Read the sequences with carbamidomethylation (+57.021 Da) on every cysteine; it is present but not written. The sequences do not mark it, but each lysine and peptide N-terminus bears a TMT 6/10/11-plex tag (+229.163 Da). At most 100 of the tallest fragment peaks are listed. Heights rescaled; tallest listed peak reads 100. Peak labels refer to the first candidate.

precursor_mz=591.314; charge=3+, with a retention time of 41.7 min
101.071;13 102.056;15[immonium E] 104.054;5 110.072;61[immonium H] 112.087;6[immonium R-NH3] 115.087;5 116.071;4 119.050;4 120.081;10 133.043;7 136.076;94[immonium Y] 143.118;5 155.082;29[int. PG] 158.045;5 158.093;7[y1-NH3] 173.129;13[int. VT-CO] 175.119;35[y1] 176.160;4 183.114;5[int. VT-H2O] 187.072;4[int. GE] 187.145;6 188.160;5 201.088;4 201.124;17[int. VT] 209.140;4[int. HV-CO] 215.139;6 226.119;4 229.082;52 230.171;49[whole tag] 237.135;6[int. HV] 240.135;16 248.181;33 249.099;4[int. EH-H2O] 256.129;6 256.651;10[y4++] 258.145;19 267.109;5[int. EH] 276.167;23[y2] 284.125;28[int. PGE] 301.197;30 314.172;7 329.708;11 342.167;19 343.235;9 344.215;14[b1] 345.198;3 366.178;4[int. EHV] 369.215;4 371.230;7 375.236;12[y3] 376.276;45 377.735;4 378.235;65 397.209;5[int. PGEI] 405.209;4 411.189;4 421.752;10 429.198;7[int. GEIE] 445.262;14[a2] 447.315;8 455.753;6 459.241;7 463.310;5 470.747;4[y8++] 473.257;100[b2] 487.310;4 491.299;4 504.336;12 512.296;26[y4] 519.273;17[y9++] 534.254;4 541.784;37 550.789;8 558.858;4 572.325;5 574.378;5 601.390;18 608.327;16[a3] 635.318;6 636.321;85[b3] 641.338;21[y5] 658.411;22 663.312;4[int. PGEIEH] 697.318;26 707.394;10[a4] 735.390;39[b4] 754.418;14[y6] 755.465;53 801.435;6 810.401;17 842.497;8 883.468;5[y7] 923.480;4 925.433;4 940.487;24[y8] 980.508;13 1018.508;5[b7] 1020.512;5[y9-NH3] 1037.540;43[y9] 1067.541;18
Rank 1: NEYVPGEIEHVTR [99%]
Chemical formula: C75[13C]4H123N20[15N]O25
Share of listed intensity explained: 55%
Cleavages seen: 12 of 12
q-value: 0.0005
Protein match: ATP-dependent 6-phosphofructokinase (PFKL, A0A669CFD0)
Position in protein: 778-790
Taxon: Oreochromis niloticus
Termini: one end was not made by the enzyme
Residues the ladder does not order: none

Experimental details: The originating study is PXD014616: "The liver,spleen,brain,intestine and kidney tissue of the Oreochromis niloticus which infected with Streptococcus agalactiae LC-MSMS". This sample is of Oreochromis niloticus niloticus origin. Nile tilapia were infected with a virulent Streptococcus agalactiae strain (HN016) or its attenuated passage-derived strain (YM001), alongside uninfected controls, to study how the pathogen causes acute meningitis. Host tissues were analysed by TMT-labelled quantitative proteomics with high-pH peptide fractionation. Sample conditions: fraction: 5. The digest was prepared with trypsin. Instrument = Q Exactive; fragmentation = HCD.